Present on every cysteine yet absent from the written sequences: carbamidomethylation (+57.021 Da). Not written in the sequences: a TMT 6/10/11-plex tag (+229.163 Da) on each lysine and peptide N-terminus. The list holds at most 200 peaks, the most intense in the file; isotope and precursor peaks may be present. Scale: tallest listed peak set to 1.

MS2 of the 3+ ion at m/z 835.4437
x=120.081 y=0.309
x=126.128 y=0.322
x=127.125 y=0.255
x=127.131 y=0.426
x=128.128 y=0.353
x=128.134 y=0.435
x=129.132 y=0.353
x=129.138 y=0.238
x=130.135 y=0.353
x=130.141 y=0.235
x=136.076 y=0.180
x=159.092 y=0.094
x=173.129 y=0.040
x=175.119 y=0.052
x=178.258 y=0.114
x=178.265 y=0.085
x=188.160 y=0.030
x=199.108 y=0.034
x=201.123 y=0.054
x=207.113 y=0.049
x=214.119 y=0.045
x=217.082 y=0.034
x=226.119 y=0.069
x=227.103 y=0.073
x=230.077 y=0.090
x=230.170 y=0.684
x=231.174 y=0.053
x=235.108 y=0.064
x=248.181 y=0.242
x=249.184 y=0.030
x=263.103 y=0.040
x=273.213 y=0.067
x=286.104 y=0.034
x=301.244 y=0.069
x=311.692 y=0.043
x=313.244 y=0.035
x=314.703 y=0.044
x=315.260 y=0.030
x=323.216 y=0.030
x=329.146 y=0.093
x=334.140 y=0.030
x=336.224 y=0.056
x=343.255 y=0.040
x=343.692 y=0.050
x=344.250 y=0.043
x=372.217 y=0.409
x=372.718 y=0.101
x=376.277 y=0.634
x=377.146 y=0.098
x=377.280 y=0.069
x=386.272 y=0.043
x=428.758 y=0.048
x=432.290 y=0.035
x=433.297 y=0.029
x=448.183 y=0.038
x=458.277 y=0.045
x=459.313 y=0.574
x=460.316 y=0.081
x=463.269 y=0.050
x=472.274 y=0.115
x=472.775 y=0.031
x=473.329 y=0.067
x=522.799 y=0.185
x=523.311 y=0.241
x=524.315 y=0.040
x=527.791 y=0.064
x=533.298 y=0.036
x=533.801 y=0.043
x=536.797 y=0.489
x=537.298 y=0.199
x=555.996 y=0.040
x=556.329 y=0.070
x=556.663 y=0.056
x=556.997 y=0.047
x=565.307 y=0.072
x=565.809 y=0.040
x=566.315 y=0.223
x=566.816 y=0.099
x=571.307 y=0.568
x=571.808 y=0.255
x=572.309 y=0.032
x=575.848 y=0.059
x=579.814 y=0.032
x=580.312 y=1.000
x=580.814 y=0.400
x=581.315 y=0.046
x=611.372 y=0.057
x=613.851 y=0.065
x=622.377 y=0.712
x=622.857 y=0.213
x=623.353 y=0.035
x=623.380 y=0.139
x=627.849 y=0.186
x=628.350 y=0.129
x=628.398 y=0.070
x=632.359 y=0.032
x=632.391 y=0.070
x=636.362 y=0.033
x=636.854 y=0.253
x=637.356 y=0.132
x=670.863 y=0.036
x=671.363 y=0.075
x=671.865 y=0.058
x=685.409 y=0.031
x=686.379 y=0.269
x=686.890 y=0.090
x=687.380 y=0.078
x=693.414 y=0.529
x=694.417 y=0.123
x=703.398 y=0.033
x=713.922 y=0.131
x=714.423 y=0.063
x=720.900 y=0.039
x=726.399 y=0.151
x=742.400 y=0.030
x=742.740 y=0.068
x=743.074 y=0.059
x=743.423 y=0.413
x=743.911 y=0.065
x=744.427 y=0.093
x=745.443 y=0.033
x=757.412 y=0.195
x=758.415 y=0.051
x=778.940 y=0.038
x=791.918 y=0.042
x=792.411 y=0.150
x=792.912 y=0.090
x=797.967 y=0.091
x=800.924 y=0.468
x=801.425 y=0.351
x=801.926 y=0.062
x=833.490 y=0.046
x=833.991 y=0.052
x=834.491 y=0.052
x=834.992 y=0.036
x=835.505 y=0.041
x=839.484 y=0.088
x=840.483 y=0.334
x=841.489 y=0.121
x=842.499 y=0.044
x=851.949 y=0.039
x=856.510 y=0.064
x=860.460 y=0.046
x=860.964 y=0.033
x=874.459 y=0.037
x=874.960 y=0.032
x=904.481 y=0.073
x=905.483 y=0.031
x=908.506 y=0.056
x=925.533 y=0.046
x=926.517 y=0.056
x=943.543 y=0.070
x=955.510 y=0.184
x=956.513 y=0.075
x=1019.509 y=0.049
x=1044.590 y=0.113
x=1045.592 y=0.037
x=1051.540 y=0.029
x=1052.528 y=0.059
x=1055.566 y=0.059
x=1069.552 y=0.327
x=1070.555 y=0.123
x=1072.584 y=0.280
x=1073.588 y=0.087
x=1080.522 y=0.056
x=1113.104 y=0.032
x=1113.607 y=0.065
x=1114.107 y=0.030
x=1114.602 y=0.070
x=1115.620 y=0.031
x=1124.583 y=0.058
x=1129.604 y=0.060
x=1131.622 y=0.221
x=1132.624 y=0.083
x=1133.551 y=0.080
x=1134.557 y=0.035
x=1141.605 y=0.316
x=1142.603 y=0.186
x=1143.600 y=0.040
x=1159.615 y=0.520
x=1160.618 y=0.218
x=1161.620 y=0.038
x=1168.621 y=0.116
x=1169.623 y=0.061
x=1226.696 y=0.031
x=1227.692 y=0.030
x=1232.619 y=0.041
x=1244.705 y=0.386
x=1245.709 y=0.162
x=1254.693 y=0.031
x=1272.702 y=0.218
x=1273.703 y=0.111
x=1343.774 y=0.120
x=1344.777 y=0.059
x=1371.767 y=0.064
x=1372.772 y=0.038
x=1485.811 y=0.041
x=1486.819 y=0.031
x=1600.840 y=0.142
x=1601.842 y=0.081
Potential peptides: {"RLEDLSESIVNDFAYM[Oxidation]K": 0.99}
Molecular formula: C105[13C]8H180N24[15N]2O35S
Intensity explained: 82%
Bonds covered: 15 of 16
Order taken from the database: L2-E3
Peak labels:
- immonium F, 120.081
- reporter ion, 126.128
- reporter ion, 127.125
- reporter ion, 127.131
- reporter ion, 128.128
- reporter ion, 128.134
- reporter ion, 129.132
- reporter ion, 129.138
- reporter ion, 130.135
- reporter ion, 130.141
- immonium Y, 136.076
- int. LS-CO, 173.129
- int. LS, 201.123
- int. AY-CO, 207.113
- int. VN, 214.119
- int. SE, 217.082
- int. ND, 230.077
- intact tag, 230.170
- intact tag iso1, 231.174
- int. AY, 235.108
- int. DF, 263.103
- y3-CH4SO++, 311.692
- b3++, 314.703
- int. VND, 329.146
- int. DFA, 334.140
- y3++, 343.692
- b4++, 372.217
- b4++ iso1, 372.718
- y1, 376.277
- int. NDF, 377.146
- y1 iso1, 377.280
- b1, 386.272
- b5++, 428.758
- int. NDFA, 448.183
- y2-CH4SO, 459.313
- y2-CH4SO iso1, 460.316
- b6-H2O++, 463.269
- b6++, 472.274
- b6++ iso1, 472.775
- y2, 523.311
- y2 iso1, 524.315
- b7-H2O++, 527.791
- b7++, 536.797
- b7++ iso1, 537.298
- b8-H2O++, 571.307
- b8-H2O++ iso1, 571.808
- b8-H2O++ iso2, 572.309
- b8++, 580.312
- b8++ iso1, 580.814
- b8++ iso2, 581.315
- b3-NH3, 611.372
- y3-CH4SO, 622.377
- y3-CH4SO iso1, 623.380
- b9-H2O++, 627.849
- b9-H2O++ iso1, 628.350
- b3, 628.398
- b9++, 636.854
- b9++ iso1, 637.356
- y3, 686.379
- y3 iso1, 687.380
- y4-CH4SO, 693.414
- y4-CH4SO iso1, 694.417
- b4-NH3, 726.399
- b4, 743.423
- b4 iso1, 744.427
- y4, 757.412
- y4 iso1, 758.415
- b12-H2O++, 791.918
- b12-NH3++, 792.411
- b12-NH3++ iso1, 792.912
- b12++, 800.924
- b12++ iso1, 801.425
- b12++ iso2, 801.926
- b5-NH3, 839.484
- y5-CH4SO, 840.483
- y5-CH4SO iso1, 841.489
- y5-CH4SO iso2, 842.499
- b5, 856.510
- b13++, 874.459
- b13++ iso1, 874.960
- y5, 904.481
- y5 iso1, 905.483
- b6-H2O, 925.533
- b6-NH3, 926.517
- b6, 943.543
- y6-CH4SO, 955.510
- y6-CH4SO iso1, 956.513
- y6, 1019.509
- a7, 1044.590
- a7 iso1, 1045.592
- b7-NH3, 1055.566
- y7-CH4SO, 1069.552
- y7-CH4SO iso1, 1070.555
- b7, 1072.584
- b7 iso1, 1073.588
- a8, 1131.622
- a8 iso1, 1132.624
- y7, 1133.551
- y7 iso1, 1134.557
- b8-H2O, 1141.605
- b8-H2O iso1, 1142.603
- b8-H2O iso2, 1143.600
- b8, 1159.615
- b8 iso1, 1160.618
- b8 iso2, 1161.620
- y8-CH4SO, 1168.621
- y8-CH4SO iso1, 1169.623
- y8, 1232.619
- a9, 1244.705
- a9 iso1, 1245.709
- b9-H2O, 1254.693
- b9, 1272.702
- b9 iso1, 1273.703
- a10, 1343.774
- a10 iso1, 1344.777
- b10, 1371.767
- b10 iso1, 1372.772
- b11, 1485.811
- b11 iso1, 1486.819
- b12, 1600.840
- b12 iso1, 1601.842

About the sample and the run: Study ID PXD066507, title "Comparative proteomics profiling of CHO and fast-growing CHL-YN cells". The material is from Cricetulus griseus. The sample: tmt channels: CHO-K1-IgG cells, CHL-YN-IgG cells, lung tissue (triplicates); fraction: 12. Proteolysis: trypsin. MS2 spectra: HCD, acquired on Orbitrap Fusion Lumos.